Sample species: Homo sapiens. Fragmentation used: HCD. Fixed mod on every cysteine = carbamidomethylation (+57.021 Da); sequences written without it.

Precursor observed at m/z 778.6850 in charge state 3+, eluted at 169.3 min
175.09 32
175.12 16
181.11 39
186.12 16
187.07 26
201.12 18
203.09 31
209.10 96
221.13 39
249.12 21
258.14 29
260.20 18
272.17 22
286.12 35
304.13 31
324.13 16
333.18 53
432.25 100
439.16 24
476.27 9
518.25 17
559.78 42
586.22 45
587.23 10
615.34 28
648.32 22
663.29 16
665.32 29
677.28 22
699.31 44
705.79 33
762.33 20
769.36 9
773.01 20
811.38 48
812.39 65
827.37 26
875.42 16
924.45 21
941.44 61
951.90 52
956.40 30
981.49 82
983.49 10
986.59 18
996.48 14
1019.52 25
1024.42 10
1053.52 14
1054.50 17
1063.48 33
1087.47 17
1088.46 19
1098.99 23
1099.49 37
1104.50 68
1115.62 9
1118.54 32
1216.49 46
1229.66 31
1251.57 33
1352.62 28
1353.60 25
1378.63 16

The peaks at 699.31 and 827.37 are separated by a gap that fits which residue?
The match is glutamine (Q): gap 128.06, residue mass 128.06.

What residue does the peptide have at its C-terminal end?
K, lysine.

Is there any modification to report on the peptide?
No modifications to list.

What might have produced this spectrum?
HADDFIQEMEHGIYTDVGEK, probability 99%

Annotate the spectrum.
m/z 181.11: a2
m/z 187.07: AD internal
m/z 209.10: b2
m/z 258.14: y2-H2O
m/z 324.13: b3
m/z 333.18: y3
m/z 432.25: y4
m/z 439.16: b4
m/z 559.78: y10 2+
m/z 586.22: b5
m/z 648.32: y6
m/z 677.28: b11 2+
m/z 699.31: b6
m/z 705.79: b12 2+
m/z 762.33: b13 2+
m/z 773.01: precursor-NH3 3+
m/z 811.38: y7
m/z 827.37: b7
m/z 924.45: y8
m/z 951.90: b16 2+
m/z 956.40: b8
m/z 981.49: y9
m/z 1063.48: y18 2+
m/z 1098.99: y19 2+
m/z 1099.49: y19 2+ isotope
m/z 1118.54: y10
m/z 1216.49: b10
m/z 1378.63: y12
Looks chimeric with: MATFYEFFNEQK (2+, m/z 777.85): b2 203.09, b3 304.13, y4 518.25, y5 665.32, y6 812.39, y7 941.44, y8 1104.50, y9 1251.57, y10 1352.62